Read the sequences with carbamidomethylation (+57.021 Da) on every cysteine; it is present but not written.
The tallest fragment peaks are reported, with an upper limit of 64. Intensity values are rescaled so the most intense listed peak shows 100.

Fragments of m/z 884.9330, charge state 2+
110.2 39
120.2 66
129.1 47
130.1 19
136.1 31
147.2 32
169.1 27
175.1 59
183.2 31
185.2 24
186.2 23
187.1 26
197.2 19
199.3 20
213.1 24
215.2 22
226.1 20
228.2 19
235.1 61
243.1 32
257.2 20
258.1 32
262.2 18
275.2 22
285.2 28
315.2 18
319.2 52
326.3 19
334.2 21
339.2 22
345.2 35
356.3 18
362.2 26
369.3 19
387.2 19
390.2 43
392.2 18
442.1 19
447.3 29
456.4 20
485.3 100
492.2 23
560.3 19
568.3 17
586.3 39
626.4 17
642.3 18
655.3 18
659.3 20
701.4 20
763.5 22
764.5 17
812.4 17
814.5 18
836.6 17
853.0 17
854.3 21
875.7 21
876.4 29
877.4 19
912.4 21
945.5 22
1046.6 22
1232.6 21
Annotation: [(147.2, "y(1) +K"), (275.2, "y(2) +Q"), (485.3, "y(4) +PL"), (586.3, "y(5) +T"), (701.4, "y(6) +D"), (814.5, "y(7) +L"), (945.5, "y(8) +M"), (1046.6, "y(9) +T"), (1232.6, "y(11) +DA"), (319.2, "b(3) +FGN"), (390.2, "b(4) +A"), (129.1, "y(1)-18"), (257.2, "y(2)-18"), (187.1, "b(2)-18"), (362.2, "a(4)")]
Likeliest peptide: FGNAFDATMLDTPLQK
Probability correct: 99%
Modifications: none; Calculated monoisotopic mass: 1767.8502 Da; Precursor mass error: +0.7 ppm; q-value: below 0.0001; Source protein: Peptidase M15 (SPN3US_0158, G5DEQ1); Residues: 95-110; Species: Salmonella phage; Precursor neutral mass: 1767.851 Da; Residues the ladder does not order: F1-N3, D6-A7, P13-L14

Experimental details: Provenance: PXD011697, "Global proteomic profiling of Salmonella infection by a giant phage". The material is from Salmonella phage SPN3US. Sample details: material: cells; medium: M9CA medium with glucose. Protease: trypsin. Spectra were acquired on Orbitrap Fusion Lumos. Fragment m/z values are accurate only to about 0.5.